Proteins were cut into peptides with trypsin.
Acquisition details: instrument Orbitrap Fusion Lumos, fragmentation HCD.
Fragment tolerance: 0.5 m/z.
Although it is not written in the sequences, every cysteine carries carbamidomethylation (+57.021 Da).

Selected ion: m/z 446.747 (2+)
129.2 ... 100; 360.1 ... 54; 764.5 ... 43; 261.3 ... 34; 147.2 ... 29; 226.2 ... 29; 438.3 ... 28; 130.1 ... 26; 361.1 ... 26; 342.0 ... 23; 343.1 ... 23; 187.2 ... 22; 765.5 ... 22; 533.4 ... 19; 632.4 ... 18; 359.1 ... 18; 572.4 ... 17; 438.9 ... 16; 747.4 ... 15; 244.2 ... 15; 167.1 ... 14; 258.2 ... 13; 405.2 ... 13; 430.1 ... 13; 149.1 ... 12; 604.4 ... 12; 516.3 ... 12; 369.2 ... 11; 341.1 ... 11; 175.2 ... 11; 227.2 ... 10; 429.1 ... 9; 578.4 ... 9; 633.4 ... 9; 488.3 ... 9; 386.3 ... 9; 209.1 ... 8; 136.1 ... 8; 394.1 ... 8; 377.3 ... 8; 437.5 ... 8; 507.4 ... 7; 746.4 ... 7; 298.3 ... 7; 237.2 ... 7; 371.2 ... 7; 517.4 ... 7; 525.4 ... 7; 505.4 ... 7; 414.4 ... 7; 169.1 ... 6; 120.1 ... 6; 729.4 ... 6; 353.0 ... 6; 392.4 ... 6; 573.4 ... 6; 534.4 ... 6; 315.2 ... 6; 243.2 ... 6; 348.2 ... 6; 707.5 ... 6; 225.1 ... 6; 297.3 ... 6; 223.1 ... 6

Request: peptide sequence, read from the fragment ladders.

The neutral mass calculated from the precursor m/z 446.747 and charge 2+ is 891.479 Da.

y series read C-terminus first; origin at water plus a proton (19.018):
y1 147.2: +128.2 = K/Q
y2 261.3: +114.1 = N
y3 360.1: +98.8 = V
y4 507.4: +147.3 = F
y5 578.4: +71.0 = A
y6 707.5: +129.1 = E
y7 764.5: +57.0 = G
Intact peptide (MH+) less the final y ion: 128.0 = K/Q

We read the b series from the N-terminus, starting from a proton (1.007):
b 315.2: +314.2 = a gap that could be K/Q + W
b 386.3: +71.1 = A
b 533.4: +147.1 = F
b 632.4: +99.0 = V
Difference between MH+ less water and the last b ion: 242.1 = a gap that could be E + L/I, or K/Q + N

Matched to KGEAFVNK, 891.481 Da calc. Caveat: nothing in these steps tells K from Q.

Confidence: 99%
Annotated peaks: immonium F = 120.1, y1-H2O = 129.2, y1 = 147.2, b2-NH3 = 169.1, y2-H2O = 243.2, y2-NH3 = 244.2, y2 = 261.3, b3-H2O = 297.3, b3-NH3 = 298.3, b3 = 315.2, y3 = 360.1, b4-NH3 = 369.2, b4 = 386.3, a5 = 505.4, y4 = 507.4, b5-NH3 = 516.3, b5 = 533.4, b5 iso1 = 534.4, y5 = 578.4, a6 = 604.4, b6 = 632.4, b6 iso1 = 633.4, y6 = 707.5, b7-NH3 = 729.4, y7-NH3 = 747.4, y7 = 764.5, y7 iso1 = 765.5